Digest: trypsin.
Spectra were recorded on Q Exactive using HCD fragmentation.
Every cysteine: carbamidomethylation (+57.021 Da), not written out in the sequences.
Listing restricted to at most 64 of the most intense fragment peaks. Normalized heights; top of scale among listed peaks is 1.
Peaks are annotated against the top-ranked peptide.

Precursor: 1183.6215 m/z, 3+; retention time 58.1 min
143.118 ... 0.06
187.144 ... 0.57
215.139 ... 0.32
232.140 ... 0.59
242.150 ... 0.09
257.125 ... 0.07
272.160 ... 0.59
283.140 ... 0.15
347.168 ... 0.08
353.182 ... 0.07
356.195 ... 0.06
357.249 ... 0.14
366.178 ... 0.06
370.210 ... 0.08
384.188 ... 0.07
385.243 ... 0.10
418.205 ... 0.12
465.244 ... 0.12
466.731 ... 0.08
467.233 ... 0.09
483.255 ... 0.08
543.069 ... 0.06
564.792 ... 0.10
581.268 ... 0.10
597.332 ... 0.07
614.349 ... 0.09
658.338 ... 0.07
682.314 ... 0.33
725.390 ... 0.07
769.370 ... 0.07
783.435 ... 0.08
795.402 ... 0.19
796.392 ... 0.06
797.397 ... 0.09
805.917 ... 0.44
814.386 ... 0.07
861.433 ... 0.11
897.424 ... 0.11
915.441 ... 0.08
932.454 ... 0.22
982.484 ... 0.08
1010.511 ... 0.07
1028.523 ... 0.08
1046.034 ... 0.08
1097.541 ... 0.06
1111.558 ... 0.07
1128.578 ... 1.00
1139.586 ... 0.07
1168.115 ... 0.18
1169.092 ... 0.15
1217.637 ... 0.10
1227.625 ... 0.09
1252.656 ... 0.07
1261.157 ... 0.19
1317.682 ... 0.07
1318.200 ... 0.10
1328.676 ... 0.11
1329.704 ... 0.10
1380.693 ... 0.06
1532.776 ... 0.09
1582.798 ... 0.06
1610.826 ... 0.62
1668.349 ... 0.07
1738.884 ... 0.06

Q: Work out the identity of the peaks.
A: 232.140 = y2, 347.168 = y3, 418.205 = y4, 581.268 = y5, 682.314 = y6, 795.402 = y7, 932.454 = y8, 466.731 = y8^2, 1128.578 = y10, 564.792 = y10^2, 1610.826 = y15, 805.917 = y15^2, 1738.884 = y16, 1168.115 = y22^2, 1217.637 = y23^2, 1261.157 = y24^2, 1582.798 = y30^2, 215.139 = b2, 272.160 = b3, 385.243 = b4, 658.338 = b7, 915.441 = b9, 1028.523 = b10, 1328.676 = b14, 1111.558 = y10-NH3, 797.397 = y15-NH3^2, 861.433 = y16-NH3^2, 1046.034 = y19-NH3^2, 1252.656 = y24-NH3^2, 769.370 = b8-H2O, 897.424 = b9-H2O, 1010.511 = b10-H2O, 1097.541 = b11-H2O, 187.144 = a2, 357.249 = a4, 242.150 = int QI, 257.125 = int QQ, 283.140 = int QPG, 356.195 = int GGLQ, 370.210 = int LQQ, 384.188 = int PGQT, 483.255 = int PGQTV, 467.233 = y8^2 13C

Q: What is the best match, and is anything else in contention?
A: TLGLTGDEQISVGGLQQLQPGQTVPVHITYADGR
Match confidence: 99%

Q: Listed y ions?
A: y2, y3, y4, y5, y6, y7, y8, y10, y15, y16, y22, y23, y24 and y30.

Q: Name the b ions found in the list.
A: b2, b3, b4, b7, b9, b10 and b14.

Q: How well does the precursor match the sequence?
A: From the calculated m/z, 1183.6163, an error of +4.4 ppm follows.

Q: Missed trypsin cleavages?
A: It has none.